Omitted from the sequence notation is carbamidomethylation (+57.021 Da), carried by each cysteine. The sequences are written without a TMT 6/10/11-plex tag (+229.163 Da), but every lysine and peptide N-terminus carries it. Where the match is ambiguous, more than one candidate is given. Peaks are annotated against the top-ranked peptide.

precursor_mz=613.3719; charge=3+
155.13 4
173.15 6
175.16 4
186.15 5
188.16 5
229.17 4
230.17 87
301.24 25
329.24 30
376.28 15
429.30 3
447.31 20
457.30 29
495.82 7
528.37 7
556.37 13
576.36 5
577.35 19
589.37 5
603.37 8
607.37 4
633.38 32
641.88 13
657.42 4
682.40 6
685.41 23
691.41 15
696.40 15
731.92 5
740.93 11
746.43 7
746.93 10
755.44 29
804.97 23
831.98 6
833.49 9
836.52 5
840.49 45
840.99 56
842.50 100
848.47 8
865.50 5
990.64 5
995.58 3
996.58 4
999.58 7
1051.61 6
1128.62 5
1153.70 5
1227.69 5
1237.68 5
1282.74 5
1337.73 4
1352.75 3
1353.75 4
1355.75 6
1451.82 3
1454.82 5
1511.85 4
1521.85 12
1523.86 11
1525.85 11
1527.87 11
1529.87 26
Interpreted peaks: 376.28 y1+ +K, 447.31 y2+ +A, 576.36 y3+ +E, 633.38 y4+ +G, 990.64 y5+ +K, 495.82 y5++, 1153.70 y6+ +Y, 577.35 y6++, 1282.74 y7+ +E, 641.88 y7++, 691.41 y8++ +V, 755.44 y9++ +Q, 329.24 b1+ +V, 457.30 b2+ +Q, 556.37 b3+ +V, 685.41 b4+ +E, 848.47 b5+ +Y, 603.37 b6++ +K, 696.40 b8++ +GE, 731.92 b9++ +A, 682.40 y8-H2O++, 746.43 y9-H2O++, 746.93 y9-NH3++, 301.24 a1+, 429.30 a2+, 528.37 a3+, 657.42 a4+, 607.37 precursor-H2O+++, 230.17 intact tag
Leading candidate: VQVEYKGEAK
Certainty: 99%
Could also be: -
Molecular formula: C75[13C]12H143N16[15N]3O23; Calculated monoisotopic mass: 1837.0918 Da; Precursor error: +1.1 ppm; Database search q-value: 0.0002; Residues whose order the peaks leave open: none

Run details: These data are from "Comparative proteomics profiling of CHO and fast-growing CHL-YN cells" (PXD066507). organism=Cricetulus griseus. The study compares the proteomes of antibody-producing Chinese hamster lung (CHL-YN) cells, antibody-producing CHO-K1 cells and Chinese hamster lung tissue. The aim is to find which features of the fast-growing CHL-YN host come from the tissue and which are unique to the cell line. Biological triplicates of each group were TMT10plex-labelled, pooled and fractionated into 24 fractions, so each run holds all groups. Sample conditions: tmt channels: CHO-K1-IgG cells, CHL-YN-IgG cells, lung tissue (triplicates); fraction: 12. Digestion of the proteins employed trypsin. Acquisition details: instrument Orbitrap Fusion Lumos, fragmentation HCD.